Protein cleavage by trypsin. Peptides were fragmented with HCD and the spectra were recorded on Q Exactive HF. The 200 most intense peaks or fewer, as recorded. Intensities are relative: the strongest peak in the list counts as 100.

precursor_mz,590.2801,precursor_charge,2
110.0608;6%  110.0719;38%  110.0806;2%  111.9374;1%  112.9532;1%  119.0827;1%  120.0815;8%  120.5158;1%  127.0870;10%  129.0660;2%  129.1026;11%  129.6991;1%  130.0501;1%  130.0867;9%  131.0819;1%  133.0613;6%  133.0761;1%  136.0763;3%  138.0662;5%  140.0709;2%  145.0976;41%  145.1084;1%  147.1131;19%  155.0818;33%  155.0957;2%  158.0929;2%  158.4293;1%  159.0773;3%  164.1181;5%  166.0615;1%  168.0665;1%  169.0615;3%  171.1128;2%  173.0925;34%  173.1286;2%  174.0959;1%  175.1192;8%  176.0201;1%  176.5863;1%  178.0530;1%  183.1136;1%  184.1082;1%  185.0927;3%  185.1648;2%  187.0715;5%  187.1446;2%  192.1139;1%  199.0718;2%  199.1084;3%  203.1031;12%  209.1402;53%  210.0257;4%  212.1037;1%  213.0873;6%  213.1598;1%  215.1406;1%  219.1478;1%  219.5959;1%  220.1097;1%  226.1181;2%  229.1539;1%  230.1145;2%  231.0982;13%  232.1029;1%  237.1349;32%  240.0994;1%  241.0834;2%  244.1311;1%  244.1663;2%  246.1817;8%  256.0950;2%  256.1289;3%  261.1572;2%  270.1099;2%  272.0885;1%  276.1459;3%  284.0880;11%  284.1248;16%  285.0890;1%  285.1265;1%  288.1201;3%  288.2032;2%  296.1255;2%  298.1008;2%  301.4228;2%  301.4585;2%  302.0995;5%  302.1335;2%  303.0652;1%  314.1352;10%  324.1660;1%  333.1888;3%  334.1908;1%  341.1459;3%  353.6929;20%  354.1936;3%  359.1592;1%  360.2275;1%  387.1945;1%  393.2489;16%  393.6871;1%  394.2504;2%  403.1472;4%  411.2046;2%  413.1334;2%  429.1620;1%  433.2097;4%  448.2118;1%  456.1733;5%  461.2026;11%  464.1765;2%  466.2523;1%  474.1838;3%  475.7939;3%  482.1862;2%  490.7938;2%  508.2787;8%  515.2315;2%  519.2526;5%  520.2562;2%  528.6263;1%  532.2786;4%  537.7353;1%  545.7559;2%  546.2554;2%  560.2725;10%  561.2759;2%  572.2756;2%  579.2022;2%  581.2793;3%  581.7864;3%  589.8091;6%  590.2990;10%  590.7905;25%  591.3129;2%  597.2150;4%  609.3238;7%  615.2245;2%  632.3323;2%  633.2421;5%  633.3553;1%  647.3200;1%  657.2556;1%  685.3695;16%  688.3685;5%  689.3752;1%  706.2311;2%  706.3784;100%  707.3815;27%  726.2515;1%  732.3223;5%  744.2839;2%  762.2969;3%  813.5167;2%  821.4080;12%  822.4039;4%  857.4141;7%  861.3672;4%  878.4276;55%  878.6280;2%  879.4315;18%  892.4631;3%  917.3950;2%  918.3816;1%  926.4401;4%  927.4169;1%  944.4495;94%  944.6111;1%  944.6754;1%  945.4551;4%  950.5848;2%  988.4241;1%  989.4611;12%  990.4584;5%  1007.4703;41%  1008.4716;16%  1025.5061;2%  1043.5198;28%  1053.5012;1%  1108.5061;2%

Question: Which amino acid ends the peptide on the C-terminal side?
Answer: Lysine, written K.

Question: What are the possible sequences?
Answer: ATEGDPTDFVK
Reliability: 0.99
Alternatives: none

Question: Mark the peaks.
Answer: {"120.08": "imm. F", "129.10": "y1-H2O", "130.09": "y1-NH3", "145.10": "a2", "147.11": "y1", "155.08": "b2-H2O", "159.08": "EG-CO internal", "169.06": "EG-H2O internal", "171.11": "PT-CO internal", "173.09": "b2", "174.10": "b2 isotope", "185.09": "DP-CO internal", "187.07": "EG internal", "199.11": "PT internal", "203.10": "TE-CO internal", "213.09": "DP internal", "229.15": "y2-NH3", "231.10": "TE internal", "232.10": "TE internal isotope", "246.18": "y2", "270.11": "GDP internal", "284.09": "EGD-H2O internal", "284.12": "b3-H2O", "285.09": "EGD-H2O internal isotope", "285.13": "b3-H2O isotope", "288.12": "TEG internal", "296.13": "DPT-H2O internal", "302.10": "EGD internal", "302.13": "b3", "314.14": "DPT internal", "341.15": "b4-H2O", "353.69": "y6++", "354.19": "y6++ isotope", "359.16": "b4", "393.25": "y3", "394.25": "y3 isotope", "403.15": "TEGD internal", "411.20": "y7++", "429.16": "DPTD internal", "456.17": "b5-H2O", "461.20": "PTDF internal", "474.18": "b5", "508.28": "y4", "545.76": "y10-H2O++", "546.26": "y10-H2O++ isotope", "560.27": "PTDFV internal", "561.28": "PTDFV internal isotope", "581.28": "prec-H2O++", "581.79": "prec-H2O++ isotope", "609.32": "y5", "688.37": "y6-H2O", "689.38": "y6-H2O isotope", "706.38": "y6", "707.38": "y6 isotope", "821.41": "y7", "822.40": "y7 isotope", "878.43": "y8", "879.43": "y8 isotope", "989.46": "y9-H2O", "990.46": "y9-H2O isotope", "1007.47": "y9", "1008.47": "y9 isotope"}